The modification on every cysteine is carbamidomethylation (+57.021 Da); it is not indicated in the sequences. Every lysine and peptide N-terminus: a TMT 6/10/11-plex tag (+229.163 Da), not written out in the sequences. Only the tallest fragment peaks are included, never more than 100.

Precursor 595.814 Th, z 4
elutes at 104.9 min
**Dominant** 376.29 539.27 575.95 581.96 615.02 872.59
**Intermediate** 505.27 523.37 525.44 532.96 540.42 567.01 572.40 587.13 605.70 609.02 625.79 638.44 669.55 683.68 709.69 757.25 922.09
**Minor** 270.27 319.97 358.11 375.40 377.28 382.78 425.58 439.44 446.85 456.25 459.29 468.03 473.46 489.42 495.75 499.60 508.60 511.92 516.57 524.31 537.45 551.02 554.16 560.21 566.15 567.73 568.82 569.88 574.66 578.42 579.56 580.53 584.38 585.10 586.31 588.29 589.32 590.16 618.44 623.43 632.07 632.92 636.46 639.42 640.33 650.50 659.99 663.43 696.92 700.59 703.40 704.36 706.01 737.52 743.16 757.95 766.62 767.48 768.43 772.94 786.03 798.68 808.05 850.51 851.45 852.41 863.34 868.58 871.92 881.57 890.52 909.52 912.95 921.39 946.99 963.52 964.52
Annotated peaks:
376.29  y1 +K
539.27  y2 +Y
270.27  y2(2+)
638.44  y3 +V
767.48  y4 +E
868.58  y5 +T
709.69  y9(2+)
703.40  b5
963.52  b7 +FI
615.02  b9(2+) +HQ
683.68  b10(2+) +H
871.92  b13(2+) +FTE
581.96  b13(3+)
632.07  y8-18(2+)
757.25  b11(2+) or y10-18(2+)
377.28  y1 iso1
540.42  y2 iso1
639.42  y3 iso1
704.36  b5 iso1
768.43  y4 iso1
Leading candidate: ATADDFIHQHFTEVYK
Estimated confidence: 0.99
Competing matches: none
Chemical formula: C104[13C]8H164N24[15N]2O31 | Matched intensity: 45% | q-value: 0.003 | Source protein: Kelch-like protein 7 (KLHL7, Q8IXQ5) | Organism: Homo sapiens

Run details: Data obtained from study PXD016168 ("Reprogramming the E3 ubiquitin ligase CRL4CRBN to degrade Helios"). Source species: Homo sapiens. Sample details: run type: fraction series; strain: Jurkat; material: cells; health: T-cell acute lymphoblastic leukemia cell line; time: 4 hours; tmt channels: vehicle (DMSO) x3, ALV1 1 µM, ALV2 1 µM; fraction: 10. Proteins were subjected to digestion with trypsin. Spectra were acquired by CID fragmentation; the instrument was Orbitrap Fusion Lumos. Fragment m/z values are accurate only to about 0.5.